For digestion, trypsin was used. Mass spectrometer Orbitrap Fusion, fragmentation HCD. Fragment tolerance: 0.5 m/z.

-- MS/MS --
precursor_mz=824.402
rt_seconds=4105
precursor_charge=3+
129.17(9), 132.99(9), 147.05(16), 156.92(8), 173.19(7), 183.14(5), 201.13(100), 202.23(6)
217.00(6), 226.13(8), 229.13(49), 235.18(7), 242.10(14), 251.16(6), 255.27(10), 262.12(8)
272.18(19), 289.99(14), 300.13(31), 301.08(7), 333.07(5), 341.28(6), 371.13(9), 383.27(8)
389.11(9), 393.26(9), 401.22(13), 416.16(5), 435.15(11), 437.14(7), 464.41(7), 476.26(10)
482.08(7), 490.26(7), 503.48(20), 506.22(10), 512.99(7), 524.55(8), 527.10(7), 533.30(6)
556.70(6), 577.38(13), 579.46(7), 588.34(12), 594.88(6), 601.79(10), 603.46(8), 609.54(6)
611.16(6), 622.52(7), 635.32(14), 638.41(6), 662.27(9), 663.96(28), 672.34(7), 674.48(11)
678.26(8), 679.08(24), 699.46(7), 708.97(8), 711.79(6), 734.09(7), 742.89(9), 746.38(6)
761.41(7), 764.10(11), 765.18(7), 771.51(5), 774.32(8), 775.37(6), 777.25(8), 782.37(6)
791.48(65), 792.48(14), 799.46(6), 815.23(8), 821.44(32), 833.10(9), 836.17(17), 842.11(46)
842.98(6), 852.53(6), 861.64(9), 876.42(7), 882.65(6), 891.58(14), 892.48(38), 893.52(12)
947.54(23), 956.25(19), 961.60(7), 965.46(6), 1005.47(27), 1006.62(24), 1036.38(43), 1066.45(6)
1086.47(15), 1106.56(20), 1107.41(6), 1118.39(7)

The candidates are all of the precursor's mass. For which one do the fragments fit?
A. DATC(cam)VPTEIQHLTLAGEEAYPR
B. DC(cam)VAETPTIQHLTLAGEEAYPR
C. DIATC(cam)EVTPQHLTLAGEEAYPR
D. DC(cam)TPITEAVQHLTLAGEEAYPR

Option C, DIATC(cam)EVTPQHLTLAGEEAYPR. In terms of matched b and y ions, the counts are 14 for A, 14 for B, 22 for C and 14 for D.

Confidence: 0.99
Identified fragments:
mz,ion
201.13,a2
791.48,y14^2
229.13,b2
842.11,y15^2
1036.38,y18^2
892.48,y8
821.44,y7
300.13,b3
1005.47,y9
679.08,y12^2
503.48,y9^2
1106.56,y10
272.18,y2
956.25,y17^2
1086.47,y19^2
635.32,y5
891.58,y16^2
401.22,b4
893.52,y8 13C
674.48,b12-H2O^2
435.15,y3
506.22,y4
833.10,y15-H2O^2
742.89,y13^2
662.27,a6
672.34,b6-H2O
1107.41,y10 13C
533.30,a5
746.38,y6-H2O